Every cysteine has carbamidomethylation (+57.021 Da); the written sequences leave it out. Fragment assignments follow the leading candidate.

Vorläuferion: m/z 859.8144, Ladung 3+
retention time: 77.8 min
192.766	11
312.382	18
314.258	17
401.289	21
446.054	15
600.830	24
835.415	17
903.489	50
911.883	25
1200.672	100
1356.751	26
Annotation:
401.289: y3
600.830: y12^2
903.489: y9
1200.672: y12
1356.751: y14
Suggested sequence: SNGGIPAIIAIVDGVPTVGATASDILR (prob. 60%) / something unlisted (prob. 40%)
Precursor neutral mass: 2576.421 Da

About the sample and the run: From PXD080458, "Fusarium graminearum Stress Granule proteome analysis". The sample under study is from Fusarium graminearum. Experimental condition: extract: stress granule-enriched fraction. The protease here was trypsin. The instrument used was Q Exactive.